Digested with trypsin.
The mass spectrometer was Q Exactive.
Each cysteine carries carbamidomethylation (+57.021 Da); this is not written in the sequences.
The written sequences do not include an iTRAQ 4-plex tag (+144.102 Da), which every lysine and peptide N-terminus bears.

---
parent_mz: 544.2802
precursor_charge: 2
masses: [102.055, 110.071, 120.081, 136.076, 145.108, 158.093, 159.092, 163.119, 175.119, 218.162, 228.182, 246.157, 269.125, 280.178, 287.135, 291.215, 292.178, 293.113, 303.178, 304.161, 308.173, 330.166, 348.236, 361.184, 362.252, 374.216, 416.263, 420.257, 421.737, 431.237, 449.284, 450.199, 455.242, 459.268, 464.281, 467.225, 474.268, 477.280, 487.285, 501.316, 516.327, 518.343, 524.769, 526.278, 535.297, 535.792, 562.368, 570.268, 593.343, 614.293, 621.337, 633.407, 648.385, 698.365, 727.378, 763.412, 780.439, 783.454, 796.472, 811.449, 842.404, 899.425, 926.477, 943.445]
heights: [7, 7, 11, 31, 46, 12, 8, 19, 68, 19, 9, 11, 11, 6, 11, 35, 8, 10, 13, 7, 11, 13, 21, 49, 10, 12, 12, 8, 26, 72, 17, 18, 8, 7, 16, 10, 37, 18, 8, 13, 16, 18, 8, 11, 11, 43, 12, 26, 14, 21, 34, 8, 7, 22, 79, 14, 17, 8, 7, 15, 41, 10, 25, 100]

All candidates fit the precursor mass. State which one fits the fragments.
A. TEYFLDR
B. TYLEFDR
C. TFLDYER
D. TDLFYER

D, which is TDLFYER. Matched ions (b and y): 3 for A, 3 for B, 6 for C and 10 for D.

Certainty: 99%
Annotated peaks:
ion	m/z
imm(E)	102.055
imm(F)	120.081
imm(Y)	136.076
tag ion	145.108
y1-NH3	158.093
y1	175.119
a1	218.162
b1	246.157
y2-NH3	287.135
y2	304.161
b2	361.184
y3-NH3	450.199
y3	467.225
b3	474.268
a4	593.343
y4	614.293
b4	621.337
y5	727.378
y6	842.404